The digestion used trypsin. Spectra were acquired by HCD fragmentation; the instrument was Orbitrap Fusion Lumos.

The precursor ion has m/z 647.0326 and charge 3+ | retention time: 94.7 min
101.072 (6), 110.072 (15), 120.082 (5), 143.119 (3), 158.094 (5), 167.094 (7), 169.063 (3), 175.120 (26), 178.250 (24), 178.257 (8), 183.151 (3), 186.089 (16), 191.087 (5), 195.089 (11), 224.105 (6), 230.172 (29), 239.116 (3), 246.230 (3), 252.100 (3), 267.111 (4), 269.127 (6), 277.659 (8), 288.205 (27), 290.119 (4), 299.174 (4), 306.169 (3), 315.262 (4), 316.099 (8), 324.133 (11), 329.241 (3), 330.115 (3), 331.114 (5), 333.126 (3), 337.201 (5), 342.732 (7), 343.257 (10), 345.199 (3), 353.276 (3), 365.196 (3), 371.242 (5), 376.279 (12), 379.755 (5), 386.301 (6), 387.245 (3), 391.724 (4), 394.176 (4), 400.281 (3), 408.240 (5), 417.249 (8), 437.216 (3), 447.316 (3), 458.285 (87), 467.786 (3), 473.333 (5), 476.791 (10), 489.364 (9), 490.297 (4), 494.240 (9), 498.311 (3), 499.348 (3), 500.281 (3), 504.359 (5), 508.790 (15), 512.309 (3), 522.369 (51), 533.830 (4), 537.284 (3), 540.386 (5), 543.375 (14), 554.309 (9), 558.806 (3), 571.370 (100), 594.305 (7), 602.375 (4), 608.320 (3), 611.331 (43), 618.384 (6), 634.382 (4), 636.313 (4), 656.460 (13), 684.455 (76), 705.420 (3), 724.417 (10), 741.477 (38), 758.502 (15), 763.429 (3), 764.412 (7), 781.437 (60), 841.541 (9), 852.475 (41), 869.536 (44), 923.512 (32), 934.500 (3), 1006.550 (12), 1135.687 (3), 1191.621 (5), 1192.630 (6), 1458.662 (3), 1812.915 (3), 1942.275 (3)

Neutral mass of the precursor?
Taking the proton mass 1.00728 off the m/z and then multiplying by 3 gives 1938.076 Da.

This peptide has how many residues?
A total of 16 residues.

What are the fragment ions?
175.120 [y1] | 288.205 [y2] | 417.249 [y3] | 554.309 [y4] | 277.659 [y4 2+] | 611.331 [y5] | 306.169 [y5 2+] | 724.417 [y6] | 781.437 [y7] | 852.475 [y8] | 923.512 [y9] | 343.257 [b1] | 458.285 [b2] | 571.370 [b3] | 684.455 [b4] | 741.477 [b5] | 869.536 [b6] | 158.094 [y1-NH3] | 537.284 [y4-NH3] | 594.305 [y5-NH3] | 763.429 [y7-H2O] | 764.412 [y7-NH3] | 1006.550 [y10-CH4SO] | 315.262 [a1] | 543.375 [a3] | 656.460 [a4] | 841.541 [a6] | 167.094 [GH-CO internal] | 186.089 [GQ internal] | 195.089 [GH internal] | 239.116 [HE-CO internal] | 267.111 [HE internal] | 290.119 [M[Oxidation]AA internal] | 299.174 [IGQ internal] | 324.133 [GHE internal] | 333.126 [GQM[Oxidation] internal] | 365.196 [GIGH internal] | 437.216 [IGHE internal] | 101.072 [imm(Q)] | 110.072 [imm(H)] | 230.172 [intact tag]

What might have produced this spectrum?
[TMT6plex]-LDLIGQM[Oxidation]AAGIGHEIR
Chance of being right: 99%
Lower-ranked matches: none